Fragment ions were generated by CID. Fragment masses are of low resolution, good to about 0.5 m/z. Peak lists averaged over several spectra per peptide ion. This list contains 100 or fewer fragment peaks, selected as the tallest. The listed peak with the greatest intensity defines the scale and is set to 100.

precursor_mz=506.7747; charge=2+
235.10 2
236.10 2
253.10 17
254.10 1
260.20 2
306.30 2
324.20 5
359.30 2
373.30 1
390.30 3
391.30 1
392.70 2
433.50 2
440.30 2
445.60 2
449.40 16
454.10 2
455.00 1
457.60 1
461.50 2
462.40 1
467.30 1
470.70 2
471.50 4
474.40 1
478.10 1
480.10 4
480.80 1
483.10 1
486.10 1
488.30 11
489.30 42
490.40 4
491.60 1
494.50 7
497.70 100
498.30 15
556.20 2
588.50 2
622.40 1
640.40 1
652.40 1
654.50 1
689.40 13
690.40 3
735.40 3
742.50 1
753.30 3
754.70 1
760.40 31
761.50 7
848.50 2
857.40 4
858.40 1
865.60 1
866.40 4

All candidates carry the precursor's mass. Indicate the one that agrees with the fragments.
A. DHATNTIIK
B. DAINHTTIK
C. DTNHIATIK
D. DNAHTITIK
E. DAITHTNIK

Answer A: DHATNTIIK. Matching the b and y ions to the spectrum gives 13 for A, 7 for B, 6 for C, 8 for D and 6 for E.

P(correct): 99%
Marked peaks:
m/z 235.10: b2-18
m/z 253.10: b2
m/z 324.20: b3
m/z 440.30: y8-18^2+
m/z 449.40: y8^2+
m/z 497.70: precursor-18^2+
m/z 689.40: y6
m/z 690.40: y6 13C
m/z 735.40: b7-18
m/z 753.30: b7
m/z 760.40: y7
m/z 761.50: y7 13C
m/z 866.40: b8